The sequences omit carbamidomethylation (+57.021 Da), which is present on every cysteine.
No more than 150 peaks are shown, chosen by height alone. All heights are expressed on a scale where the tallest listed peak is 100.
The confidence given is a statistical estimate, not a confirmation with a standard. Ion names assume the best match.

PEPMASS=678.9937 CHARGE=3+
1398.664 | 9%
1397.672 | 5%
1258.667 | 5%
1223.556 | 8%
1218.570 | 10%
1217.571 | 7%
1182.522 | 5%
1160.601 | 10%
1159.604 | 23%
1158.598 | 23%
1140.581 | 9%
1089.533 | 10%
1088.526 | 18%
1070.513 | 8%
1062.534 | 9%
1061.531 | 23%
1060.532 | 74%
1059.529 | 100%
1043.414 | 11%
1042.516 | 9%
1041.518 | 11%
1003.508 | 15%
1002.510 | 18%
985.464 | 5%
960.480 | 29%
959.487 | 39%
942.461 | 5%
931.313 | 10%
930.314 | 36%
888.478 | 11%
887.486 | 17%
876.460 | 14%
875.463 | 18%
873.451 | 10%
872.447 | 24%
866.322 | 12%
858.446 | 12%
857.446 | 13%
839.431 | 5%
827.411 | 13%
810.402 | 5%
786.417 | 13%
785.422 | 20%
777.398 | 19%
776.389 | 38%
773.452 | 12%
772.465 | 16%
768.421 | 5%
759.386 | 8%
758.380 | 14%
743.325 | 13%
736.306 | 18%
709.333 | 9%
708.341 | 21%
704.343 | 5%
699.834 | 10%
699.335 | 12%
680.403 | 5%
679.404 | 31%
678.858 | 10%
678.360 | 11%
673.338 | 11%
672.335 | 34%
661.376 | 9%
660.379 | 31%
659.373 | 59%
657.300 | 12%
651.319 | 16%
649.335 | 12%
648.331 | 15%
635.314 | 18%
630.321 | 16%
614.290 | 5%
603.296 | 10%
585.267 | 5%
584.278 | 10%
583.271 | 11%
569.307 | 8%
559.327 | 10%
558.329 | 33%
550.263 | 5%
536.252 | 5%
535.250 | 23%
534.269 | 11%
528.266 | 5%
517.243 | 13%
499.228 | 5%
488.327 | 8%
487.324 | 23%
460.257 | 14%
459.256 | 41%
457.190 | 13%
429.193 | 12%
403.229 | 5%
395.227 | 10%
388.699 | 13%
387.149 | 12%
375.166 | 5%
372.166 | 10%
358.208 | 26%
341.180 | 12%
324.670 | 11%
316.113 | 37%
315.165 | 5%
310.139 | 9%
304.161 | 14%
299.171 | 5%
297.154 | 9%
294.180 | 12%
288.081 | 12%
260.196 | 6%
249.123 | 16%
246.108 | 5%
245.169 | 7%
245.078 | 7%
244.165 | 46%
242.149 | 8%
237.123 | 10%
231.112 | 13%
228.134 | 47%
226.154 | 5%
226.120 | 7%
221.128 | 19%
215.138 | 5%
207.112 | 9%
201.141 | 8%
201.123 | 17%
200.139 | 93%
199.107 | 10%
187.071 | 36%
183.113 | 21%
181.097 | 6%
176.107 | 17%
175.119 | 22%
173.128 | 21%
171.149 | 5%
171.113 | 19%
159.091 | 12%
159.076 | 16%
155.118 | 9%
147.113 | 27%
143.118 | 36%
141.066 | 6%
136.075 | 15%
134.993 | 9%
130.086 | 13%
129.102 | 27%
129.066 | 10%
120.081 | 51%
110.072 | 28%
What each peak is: imm(F) = 120.081, y1-H2O = 129.102, y1-NH3 = 130.086, imm(Y) = 136.075, y1 = 147.113, a2 = 200.139, a2 isotope = 201.141, b2 = 228.134, internal SAS = 246.108, y2 = 294.180, b3-H2O = 297.154, b3 = 315.165, y3 = 395.227, internal PTEE = 457.190, y5 = 672.335, y5 isotope = 673.338, b7-H2O = 699.335, y12^2+ = 708.341, y6 = 785.422, y7 = 872.447, y7 isotope = 873.451, y8-NH3 = 942.461, y8 = 959.487, y9-H2O = 1070.513, y9 = 1088.526, y9 isotope = 1089.533, y10 = 1217.571, y10 isotope = 1218.570, y12-H2O = 1397.672, y12-NH3 = 1398.664
Proposed peptide: NLSASFPTEESSINYTFK
How sure: 99%
Modified residues: none
Theoretical neutral mass: 2033.9582 Da
Precursor error: +0.5 ppm
Intensity explained: 24%
Neutral mass: 2033.959 Da
Residues whose order the peaks leave open: N1-L2, A4-F6, P7-T8, N14-Y15

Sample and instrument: The sample is from Homo sapiens. Digested with trypsin. Tandem mass spectra were obtained by HCD.